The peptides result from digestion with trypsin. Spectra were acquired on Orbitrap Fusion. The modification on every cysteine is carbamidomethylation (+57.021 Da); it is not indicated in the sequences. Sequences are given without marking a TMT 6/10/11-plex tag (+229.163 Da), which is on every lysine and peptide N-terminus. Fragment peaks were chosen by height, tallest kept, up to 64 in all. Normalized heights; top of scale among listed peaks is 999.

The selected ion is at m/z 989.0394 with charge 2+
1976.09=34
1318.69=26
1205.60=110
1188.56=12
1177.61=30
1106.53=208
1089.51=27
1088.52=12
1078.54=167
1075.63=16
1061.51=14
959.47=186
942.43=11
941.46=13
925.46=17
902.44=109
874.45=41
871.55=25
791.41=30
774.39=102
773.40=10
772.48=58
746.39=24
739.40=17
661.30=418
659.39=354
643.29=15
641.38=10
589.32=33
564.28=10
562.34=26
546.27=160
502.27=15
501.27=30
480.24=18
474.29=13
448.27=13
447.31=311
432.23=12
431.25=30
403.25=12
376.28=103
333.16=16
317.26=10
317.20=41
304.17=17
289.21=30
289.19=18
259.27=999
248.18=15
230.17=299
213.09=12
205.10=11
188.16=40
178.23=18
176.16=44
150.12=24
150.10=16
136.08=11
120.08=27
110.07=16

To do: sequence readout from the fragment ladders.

With a charge of 2+, the precursor at m/z 989.0394 amounts to 1976.064 Da as a neutral molecule.

Starting from water plus a proton (19.018), the y series reads from the C-terminus:
y1 376.28: +357.26 = K(+229.16)
y2 447.31: +71.03 = A
y3 562.34: +115.03 = D
y4 659.39: +97.05 = P
y5 772.48: +113.09 = L/I
y6 871.55: +99.07 = V
y8 1075.63: +204.08 = a gap, perhaps F + G
MH+ minus the last y ion: 901.44 = residues not identified by this step

b series, N-terminal residue first, counted from a proton (1.007):
b1 317.20: +316.19 = S with the terminal +229.16
b2 431.25: +114.05 = N
b3 546.27: +115.02 = D
b4 661.30: +115.03 = D
b5 774.39: +113.09 = L/I
b6 902.44: +128.05 = Q
b7 959.47: +57.03 = G
b8 1106.53: +147.06 = F
b9 1205.60: +99.07 = V
b10 1318.69: +113.09 = L/I

SNDDLQGFVIPDAK is the matched peptide, and its calculated mass is 1976.062 Da. The masses do not tell L from I, so that choice is not read from the ladders.

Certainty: almost certain
Identified fragments:
  120.08 imm. F
  205.10 GF internal
  213.09 PD internal
  230.17 tag ion
  289.21 a1+
  304.17 GFV internal
  317.20 b1+
  333.16 QGF internal
  376.28 y1+
  403.25 a2+
  431.25 b2+
  432.23 QGFV internal
  447.31 y2+
  546.27 b3+
  562.34 y3+
  641.38 y4-H2O+
  643.29 b4-H2O+
  659.39 y4+
  661.30 b4+
  746.39 a5+
  772.48 y5+
  774.39 b5+
  871.55 y6+
  874.45 a6+
  902.44 b6+
  941.46 b7-H2O+
  942.43 b7-NH3+
  959.47 b7+
  1075.63 y8+
  1078.54 a8+
  1088.52 b8-H2O+
  1089.51 b8-NH3+
  1106.53 b8+
  1177.61 a9+
  1205.60 b9+
  1318.69 b10+